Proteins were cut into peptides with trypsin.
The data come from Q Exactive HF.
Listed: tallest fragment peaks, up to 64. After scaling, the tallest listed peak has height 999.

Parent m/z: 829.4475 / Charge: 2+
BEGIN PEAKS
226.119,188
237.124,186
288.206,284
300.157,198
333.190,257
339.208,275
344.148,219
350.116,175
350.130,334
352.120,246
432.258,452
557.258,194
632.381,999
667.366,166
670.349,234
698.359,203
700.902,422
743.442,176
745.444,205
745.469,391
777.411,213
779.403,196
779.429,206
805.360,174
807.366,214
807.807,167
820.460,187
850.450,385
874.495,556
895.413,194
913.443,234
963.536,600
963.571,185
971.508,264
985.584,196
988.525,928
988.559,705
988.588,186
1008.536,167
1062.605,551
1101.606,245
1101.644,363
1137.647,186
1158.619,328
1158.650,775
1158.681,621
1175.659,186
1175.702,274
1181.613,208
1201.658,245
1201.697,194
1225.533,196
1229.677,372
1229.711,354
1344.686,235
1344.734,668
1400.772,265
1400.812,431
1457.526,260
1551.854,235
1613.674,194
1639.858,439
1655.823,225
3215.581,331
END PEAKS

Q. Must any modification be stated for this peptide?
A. No, nothing to report.

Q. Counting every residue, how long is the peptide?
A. Residue count: 14.

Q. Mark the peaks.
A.
mz,ion
288.206,y2 +LR
779.403,y6
850.450,y7 +A
963.536,y8 +L
1062.605,y9 +V
1175.702,y10 +L
1400.772,y12 +PQ
700.902,y12++
1158.650,y10-NH3
820.460,precursor-H2O++

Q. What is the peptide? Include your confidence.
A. QEPQLVLAYAEQLR
Confidence in the match: very high